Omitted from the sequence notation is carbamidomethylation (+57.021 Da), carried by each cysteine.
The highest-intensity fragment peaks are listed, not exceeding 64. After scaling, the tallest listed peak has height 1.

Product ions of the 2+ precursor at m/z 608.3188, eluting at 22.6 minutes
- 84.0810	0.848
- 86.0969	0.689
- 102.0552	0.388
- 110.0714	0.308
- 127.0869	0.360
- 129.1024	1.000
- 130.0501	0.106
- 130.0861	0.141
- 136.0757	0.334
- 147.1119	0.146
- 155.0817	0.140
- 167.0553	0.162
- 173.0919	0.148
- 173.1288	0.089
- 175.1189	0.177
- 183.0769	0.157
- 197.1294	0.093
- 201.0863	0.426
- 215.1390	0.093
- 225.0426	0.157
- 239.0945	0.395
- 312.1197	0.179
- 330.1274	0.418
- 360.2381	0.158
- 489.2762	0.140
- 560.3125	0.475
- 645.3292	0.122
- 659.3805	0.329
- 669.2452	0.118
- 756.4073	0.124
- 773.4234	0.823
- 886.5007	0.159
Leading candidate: EAEINVAEGRK
Posterior probability: 99%
Also possible: none
Formula: C50H86N16O19
Monoisotopic mass: 1214.6255 Da
Precursor mass error: -2.0 ppm
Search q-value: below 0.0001
Observed mass: 1214.623 Da
Annotated peaks: 129.10 = y1-H2O; 84.08 = imm. K-NH3; 773.42 = y7; 86.10 = imm. L/I; 560.31 = y5; 201.09 = b2; 330.13 = b3; 102.06 = a1; 659.38 = y6; 312.12 = b3-H2O; 886.50 = y8; 360.24 = y3; 183.08 = b2-H2O; 173.09 = a2; 147.11 = y1; 130.09 = y1-NH3; 489.28 = y4

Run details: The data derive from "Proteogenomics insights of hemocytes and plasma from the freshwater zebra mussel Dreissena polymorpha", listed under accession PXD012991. Organism: Dreissena polymorpha. The proteins had been digested by trypsin. The experiment used Q Exactive as its mass spectrometer.